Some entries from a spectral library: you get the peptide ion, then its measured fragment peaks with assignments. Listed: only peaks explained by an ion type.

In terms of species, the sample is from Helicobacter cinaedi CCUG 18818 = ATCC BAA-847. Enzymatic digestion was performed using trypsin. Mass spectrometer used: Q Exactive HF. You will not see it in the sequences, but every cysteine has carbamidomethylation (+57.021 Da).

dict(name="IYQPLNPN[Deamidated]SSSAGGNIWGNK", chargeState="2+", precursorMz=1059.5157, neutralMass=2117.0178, mz_values=[1389.6433, 325.1867, 249.1605, 1177.5682, 211.1441, 845.4236, 695.3290, 504.2596, 183.1489, 292.1300, 136.0757, 318.1776, 101.0713, 1292.5728, 277.1554, 1090.5225, 1003.4955, 405.2141, 129.1026, 339.2020, 1372.5950, 916.4656, 857.4008, 1371.6309, 1713.8179, 1503.6870, 147.1131, 261.1568, 788.4086, 228.1350, 752.3377, 729.3888, 537.2701], intensity_values=[100.0, 67.9, 38.0, 38.0, 32.2, 31.8, 30.8, 28.1, 27.1, 27.1, 25.5, 22.7, 22.7, 22.3, 22.1, 21.8, 20.6, 20.5, 14.3, 14.1, 13.8, 13.7, 13.4, 13.3, 11.3, 9.8, 9.2, 8.7, 8.3, 8.0, 7.9, 6.8, 6.3], ion=["y14", "internal PLN", "a2", "y12", "internal PL", "y8", "y14 2+", "y4", "internal PL-CO", "internal YQ", "immonium Y", "y3", "immonium Q", "y13", "b2", "y11", "y10", "b3", "y1-H2O", "internal QPL", "y14-NH3", "y9", "y17 2+", "y14-H2O", "y17", "y15", "y1", "y2", "y7", "internal LN", "y15 2+", "b6", "internal PLNPN[Deamidated]"])
Probability: 98%

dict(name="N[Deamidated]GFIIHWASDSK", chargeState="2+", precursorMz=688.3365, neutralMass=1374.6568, mz_values=[120.0810, 320.1242, 234.1450, 830.3799, 693.3206, 129.1024, 943.4620, 507.2406, 147.1128, 433.2074, 110.0716, 324.1463, 683.3533, 436.2029, 130.0865, 1056.5477, 199.1801, 251.1511, 415.6932, 869.4244, 216.1344, 812.3674, 437.2295, 1142.5280, 227.1755, 349.1721, 364.2338, 296.1506, 395.1842, 292.1298, 655.3525, 940.4667, 405.2130, 546.2949, 460.1840, 675.3076, 472.2353, 528.7788, 223.1546], intensity_values=[100.0, 77.7, 53.8, 53.4, 45.8, 42.8, 33.7, 27.0, 22.4, 22.0, 21.4, 16.0, 15.4, 14.7, 13.5, 11.5, 10.8, 10.7, 10.3, 8.8, 7.9, 7.7, 7.6, 7.1, 6.9, 6.6, 6.4, 6.1, 5.8, 5.7, 5.6, 5.6, 5.5, 5.1, 5.0, 4.5, 4.0, 3.9, 3.6], ion=["immonium F", "b3", "y2", "y7", "y6", "y1-H2O", "y8", "y5", "y1", "b4", "immonium H", "internal HW", "b6", "y4", "y1-NH3", "y9", "internal II-CO", "internal IH", "y7 2+", "b7", "y2-H2O", "y7-H2O", "internal IHW", "b10", "internal II", "y3", "internal IIH", "internal HW-CO", "internal HWA", "a3", "a6", "b8", "a4", "b5", "internal WASD", "y6-H2O", "y8 2+", "y9 2+", "internal IH-CO"])
Probability: 98%